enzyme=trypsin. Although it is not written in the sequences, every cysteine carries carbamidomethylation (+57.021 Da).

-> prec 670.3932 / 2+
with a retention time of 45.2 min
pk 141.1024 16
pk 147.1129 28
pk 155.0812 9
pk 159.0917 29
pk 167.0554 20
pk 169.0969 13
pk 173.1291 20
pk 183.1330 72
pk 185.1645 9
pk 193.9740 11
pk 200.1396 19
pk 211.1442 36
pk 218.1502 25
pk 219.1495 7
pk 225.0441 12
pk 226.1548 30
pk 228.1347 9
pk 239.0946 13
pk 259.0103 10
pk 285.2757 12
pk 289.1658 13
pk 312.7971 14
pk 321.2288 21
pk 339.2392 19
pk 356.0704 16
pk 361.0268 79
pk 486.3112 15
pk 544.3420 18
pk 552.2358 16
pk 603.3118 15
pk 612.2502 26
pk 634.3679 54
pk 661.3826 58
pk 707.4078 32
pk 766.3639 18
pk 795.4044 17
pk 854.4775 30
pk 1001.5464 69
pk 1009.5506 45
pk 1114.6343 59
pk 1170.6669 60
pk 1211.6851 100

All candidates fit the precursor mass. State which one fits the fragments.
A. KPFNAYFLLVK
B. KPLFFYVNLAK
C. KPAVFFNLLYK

KPLFFYVNLAK, labeled B. Matches (b and y ions) = 4 for A, 12 for B and 4 for C.

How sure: 99%
Matched peaks:
147.1129 y1
200.1396 y2-H2O
211.1442 internal-PL
218.1502 y2
226.1548 b2
228.1347 internal-NL
321.2288 b3-H2O
339.2392 b3
486.3112 b4
544.3420 y5
661.3826 precursor-H2O++
707.4078 y6
854.4775 y7
1001.5464 y8
1009.5506 b8
1114.6343 y9
1211.6851 y10